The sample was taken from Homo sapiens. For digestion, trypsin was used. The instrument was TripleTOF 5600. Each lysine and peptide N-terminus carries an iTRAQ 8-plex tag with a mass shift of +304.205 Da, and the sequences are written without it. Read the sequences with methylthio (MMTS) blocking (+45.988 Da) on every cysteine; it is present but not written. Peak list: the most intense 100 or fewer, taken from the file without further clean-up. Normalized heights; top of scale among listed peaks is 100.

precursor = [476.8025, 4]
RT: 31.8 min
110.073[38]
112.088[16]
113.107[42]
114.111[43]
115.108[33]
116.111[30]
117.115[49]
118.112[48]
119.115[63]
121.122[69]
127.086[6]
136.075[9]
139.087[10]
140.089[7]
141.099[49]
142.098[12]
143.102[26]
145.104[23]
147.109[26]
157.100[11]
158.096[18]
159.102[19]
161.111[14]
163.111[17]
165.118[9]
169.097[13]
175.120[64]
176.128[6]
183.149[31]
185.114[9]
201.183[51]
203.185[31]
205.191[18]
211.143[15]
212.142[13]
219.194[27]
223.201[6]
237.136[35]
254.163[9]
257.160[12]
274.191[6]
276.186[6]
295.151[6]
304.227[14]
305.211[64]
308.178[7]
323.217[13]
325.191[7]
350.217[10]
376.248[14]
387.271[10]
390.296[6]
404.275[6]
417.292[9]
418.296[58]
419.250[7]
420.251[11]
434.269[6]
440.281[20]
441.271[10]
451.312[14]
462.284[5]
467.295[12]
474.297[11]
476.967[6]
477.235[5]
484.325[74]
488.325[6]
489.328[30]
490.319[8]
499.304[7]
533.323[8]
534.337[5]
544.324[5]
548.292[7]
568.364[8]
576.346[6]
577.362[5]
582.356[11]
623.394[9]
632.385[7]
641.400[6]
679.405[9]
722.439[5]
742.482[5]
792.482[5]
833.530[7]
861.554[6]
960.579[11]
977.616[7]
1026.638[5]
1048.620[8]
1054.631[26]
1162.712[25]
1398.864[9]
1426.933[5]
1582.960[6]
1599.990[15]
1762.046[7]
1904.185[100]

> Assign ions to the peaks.
y1 +R	175.120
y2 +V	274.191
y3 +I	387.271
y4 +P	484.325
y10(2+)	533.323
y11 +P	1162.712
y12(3+) +R	440.281
b1 +I	418.296
b2 +A	489.328
b4 +PR	742.482
b7(2+) +PAS	499.304
b8 +G	1054.631
b9(2+) +P	576.346
b11(3+) +IR	474.297
b14(3+) +PIV	577.362
y2-NH3	257.160
y4-NH3	467.295
y5-NH3	623.394
y7-NH3	833.530
y10-NH3	1048.620
a1	390.296
a8	1026.638
parent	1904.185
immonium R-NH3	112.088
intact tag	305.211
tag reporter	113.107
tag reporter	114.111
tag reporter	115.108
tag reporter	116.111
tag reporter	117.115
tag reporter	118.112
tag reporter	119.115
tag reporter	121.122

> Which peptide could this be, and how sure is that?
#1 IAPRPASGPIRPIVR [secure, 99%]

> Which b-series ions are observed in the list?
b1, b2, b4, b7, b8, b9, b11 and b14.